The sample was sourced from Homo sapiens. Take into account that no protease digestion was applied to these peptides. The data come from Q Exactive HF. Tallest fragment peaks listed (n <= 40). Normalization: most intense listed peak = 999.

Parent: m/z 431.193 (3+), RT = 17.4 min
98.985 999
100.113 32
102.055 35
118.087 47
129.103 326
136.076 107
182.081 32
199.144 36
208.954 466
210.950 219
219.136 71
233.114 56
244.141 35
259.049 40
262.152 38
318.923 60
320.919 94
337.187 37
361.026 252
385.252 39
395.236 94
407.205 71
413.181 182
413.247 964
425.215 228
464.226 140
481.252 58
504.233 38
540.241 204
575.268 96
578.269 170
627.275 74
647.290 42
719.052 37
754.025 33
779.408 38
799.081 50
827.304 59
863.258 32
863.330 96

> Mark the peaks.
y1 +Y (182.081), y3 +SR (425.215), y4 +D (540.241), y5 +S (627.275), b2 +RS (244.141), b3 +Y (407.205), b4 +G (464.226), b5 +N (578.269), b6-H2O (647.290), Y immonium (136.076)

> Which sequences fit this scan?
RSYGNSSDSRY [99%]

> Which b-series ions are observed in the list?
b2, b3, b4 and b5.

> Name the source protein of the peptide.
Selenoprotein K (SELENOK, Q9Y6D0), residues 50 to 60.

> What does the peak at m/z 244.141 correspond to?
For m/z 244.141, the assignment is b2: the first 2 residues (RS), charge 1+.